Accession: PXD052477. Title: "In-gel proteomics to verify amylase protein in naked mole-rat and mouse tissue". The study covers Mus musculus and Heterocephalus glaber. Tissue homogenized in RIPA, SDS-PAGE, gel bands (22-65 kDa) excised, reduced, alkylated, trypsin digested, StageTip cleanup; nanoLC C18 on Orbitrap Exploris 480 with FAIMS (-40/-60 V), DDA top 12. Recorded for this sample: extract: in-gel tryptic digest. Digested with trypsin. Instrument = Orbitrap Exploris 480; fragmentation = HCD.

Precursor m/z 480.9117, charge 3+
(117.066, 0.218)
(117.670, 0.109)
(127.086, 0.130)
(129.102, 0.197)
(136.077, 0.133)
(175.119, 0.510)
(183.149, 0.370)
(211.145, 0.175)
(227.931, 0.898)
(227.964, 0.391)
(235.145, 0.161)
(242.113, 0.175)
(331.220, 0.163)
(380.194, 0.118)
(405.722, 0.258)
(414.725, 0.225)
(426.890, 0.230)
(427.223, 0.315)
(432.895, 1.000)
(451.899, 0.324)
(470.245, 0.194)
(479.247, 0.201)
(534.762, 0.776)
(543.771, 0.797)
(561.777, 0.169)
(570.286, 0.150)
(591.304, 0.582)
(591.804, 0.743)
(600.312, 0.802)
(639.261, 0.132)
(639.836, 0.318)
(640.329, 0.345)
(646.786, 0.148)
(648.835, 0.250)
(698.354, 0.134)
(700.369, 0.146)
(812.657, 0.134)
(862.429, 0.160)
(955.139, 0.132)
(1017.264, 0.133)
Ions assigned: 117.07 [a2]; 175.12 [y1]; 183.15 [PL-CO internal]; 211.15 [PL internal]; 242.11 [b3]; 331.22 [y2]; 405.72 [y6-H2O 2+]; 414.73 [y6 2+]; 432.90 [y10 3+]; 451.90 [y11 3+]; 470.25 [y7-H2O 2+]; 479.25 [y7 2+]; 534.76 [y8-H2O 2+]; 543.77 [y8 2+]; 591.30 [y9-H2O 2+]; 591.80 [y9-NH3 2+]; 600.31 [y9 2+]; 639.84 [y10-H2O 2+]; 640.33 [y10-NH3 2+]; 648.84 [y10 2+]
Peptide: SGPLEEPERDRR (0.99)
Molecular formula: C58H97N21O22
Calculated monoisotopic mass: 1439.7117 Da
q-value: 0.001
Neutral mass: 1439.713 Da